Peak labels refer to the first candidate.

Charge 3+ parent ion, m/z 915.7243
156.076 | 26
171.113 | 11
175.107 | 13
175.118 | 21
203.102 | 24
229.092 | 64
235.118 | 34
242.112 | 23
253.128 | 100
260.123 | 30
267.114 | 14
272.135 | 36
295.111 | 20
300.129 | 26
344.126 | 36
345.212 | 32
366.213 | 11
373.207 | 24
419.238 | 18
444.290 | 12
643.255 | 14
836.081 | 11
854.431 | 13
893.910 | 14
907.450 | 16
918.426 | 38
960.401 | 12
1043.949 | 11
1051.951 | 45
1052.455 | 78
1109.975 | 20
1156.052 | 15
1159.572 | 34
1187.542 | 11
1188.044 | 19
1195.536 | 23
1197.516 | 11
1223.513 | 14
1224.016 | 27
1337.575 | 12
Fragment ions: 175.118 [y1]; 419.238 [y3]; 1337.575 [y10]; 1051.951 [y17²⁺]; 1223.513 [y20²⁺]; 229.092 [b3]; 300.129 [b4]; 272.135 [a4]; 344.126 [internal-PMD]; 1052.455 [y17²⁺ M+1]; 1224.016 [y20²⁺ M+1]
What it could be:
#1 GGNAPMDPSSFEAFEQDEEC(+57.02)KPFR, probability 90%
Modified residues: carbamidomethylation on C20
Molecular formula: C117H169N31O42S2
Theoretical neutral mass: 2744.1483 Da
Bonds covered: 6 of 23
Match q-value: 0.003
Order not fixed by the main ion series: G1-N3, P5-D7, P8-F14, E15-K21, P22-F23

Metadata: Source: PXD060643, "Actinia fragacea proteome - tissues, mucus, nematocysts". Organism of origin: Actinia fragacea. Digested with trypsin. Spectrometer: Q Exactive HF.